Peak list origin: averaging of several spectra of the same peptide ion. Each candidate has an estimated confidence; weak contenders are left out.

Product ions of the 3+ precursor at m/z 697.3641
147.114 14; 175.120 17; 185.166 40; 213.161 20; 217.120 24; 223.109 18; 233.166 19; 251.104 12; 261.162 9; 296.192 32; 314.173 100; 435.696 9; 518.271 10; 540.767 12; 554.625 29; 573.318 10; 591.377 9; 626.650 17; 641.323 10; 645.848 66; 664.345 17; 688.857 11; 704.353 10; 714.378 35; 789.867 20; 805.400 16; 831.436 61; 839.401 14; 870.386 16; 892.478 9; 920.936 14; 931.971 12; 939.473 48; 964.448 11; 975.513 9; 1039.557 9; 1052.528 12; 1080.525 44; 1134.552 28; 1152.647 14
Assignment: VLSEPHHPSGELTDFRIR (prob. 90%)
Formula: C92H144N28O28; Calculated monoisotopic mass: 2089.0705 Da; Residues the ladder does not order: S3-E4, P5-H6, P8-D14, F15-I17
Fragment ions:
175.120 y1
591.377 y4
296.192 y4²⁺
645.848 y11²⁺
714.378 y12²⁺
831.436 y14²⁺
939.473 y16²⁺
626.650 y16³⁺
664.345 y17³⁺
213.161 b2
185.166 a2

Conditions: Material from Escherichia coli was analysed. Acquired with HCD fragmentation.